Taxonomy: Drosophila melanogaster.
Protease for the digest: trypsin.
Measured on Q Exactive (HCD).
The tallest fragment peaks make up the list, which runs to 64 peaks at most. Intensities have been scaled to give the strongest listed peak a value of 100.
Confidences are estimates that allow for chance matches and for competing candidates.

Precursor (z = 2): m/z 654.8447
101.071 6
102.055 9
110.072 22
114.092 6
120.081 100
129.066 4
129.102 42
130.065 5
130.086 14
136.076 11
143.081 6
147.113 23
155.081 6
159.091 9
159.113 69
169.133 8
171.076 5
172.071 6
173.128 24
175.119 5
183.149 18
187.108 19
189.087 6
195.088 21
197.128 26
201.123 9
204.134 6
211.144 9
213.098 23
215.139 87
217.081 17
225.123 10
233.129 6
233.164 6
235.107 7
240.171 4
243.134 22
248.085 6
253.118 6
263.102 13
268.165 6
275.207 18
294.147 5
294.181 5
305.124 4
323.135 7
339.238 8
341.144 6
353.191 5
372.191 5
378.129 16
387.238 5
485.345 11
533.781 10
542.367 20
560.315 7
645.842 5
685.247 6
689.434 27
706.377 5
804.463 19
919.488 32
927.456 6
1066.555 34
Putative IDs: {"ELFN[Deamidated]DFGPIKK": "99%"}
Modified residues: deamidation on N4
Calculated mass: 1307.6762 Da
Precursor mass error: -1.0 ppm
Bond coverage: 8 of 10
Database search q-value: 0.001
From protein: LD24793p (Ref1, Q9V3E7)
Position in protein: 127-137
Neutral mass: 1307.675 Da
Marked peaks: [(102.06, "a1"), (120.08, "F immonium"), (129.10, "y1-H2O"), (130.09, "y1-NH3"), (147.11, "y1"), (155.08, "GP internal"), (183.15, "PI-CO internal"), (211.14, "PI internal"), (215.14, "a2"), (225.12, "b2-H2O"), (235.11, "FN[Deamidated]-CO internal"), (243.13, "b2"), (263.10, "FN[Deamidated] internal"), (268.17, "GPI internal"), (275.21, "y2"), (339.24, "PIK internal"), (372.19, "b3-H2O"), (378.13, "FN[Deamidated]D internal"), (485.35, "y4"), (533.78, "y9^2+"), (542.37, "y5"), (645.84, "precursor-H2O^2+"), (689.43, "y6"), (804.46, "y7"), (919.49, "y8"), (1066.56, "y9")]